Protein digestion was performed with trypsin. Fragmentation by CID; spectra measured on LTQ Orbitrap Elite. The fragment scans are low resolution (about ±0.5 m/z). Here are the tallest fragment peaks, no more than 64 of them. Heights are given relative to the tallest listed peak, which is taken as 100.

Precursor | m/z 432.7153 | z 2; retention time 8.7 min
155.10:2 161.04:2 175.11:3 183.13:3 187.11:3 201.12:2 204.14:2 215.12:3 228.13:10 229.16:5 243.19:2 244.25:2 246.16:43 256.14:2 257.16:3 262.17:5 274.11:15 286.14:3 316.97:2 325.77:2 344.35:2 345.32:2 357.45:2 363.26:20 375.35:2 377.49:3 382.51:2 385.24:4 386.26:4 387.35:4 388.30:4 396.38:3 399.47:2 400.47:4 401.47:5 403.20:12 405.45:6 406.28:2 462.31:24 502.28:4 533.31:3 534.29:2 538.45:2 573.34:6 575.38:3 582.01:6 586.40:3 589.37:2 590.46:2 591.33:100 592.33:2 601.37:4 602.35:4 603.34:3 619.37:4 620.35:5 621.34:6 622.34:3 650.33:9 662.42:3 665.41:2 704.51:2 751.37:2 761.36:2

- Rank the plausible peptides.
  C[Carbamidomethyl]IEVTSR
Est. probability: 98%

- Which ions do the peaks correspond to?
  175.11 [y1] | 246.16 [a2] | 256.14 [b2-H2O] | 262.17 [y2] | 274.11 [b2] | 363.26 [y3] | 385.24 [b3-H2O] | 403.20 [b3] | 462.31 [y4] | 502.28 [b4] | 573.34 [y5-H2O] | 591.33 [y5] | 592.33 [y5 13C] | 603.34 [b5] | 704.51 [y6]

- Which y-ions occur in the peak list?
  y1, y2, y3, y4, y5 and y6.

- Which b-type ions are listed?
  b2, b3, b4 and b5.

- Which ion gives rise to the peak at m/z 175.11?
  The signal at m/z 175.11 corresponds to y1, namely the last residue (R), charge 1+.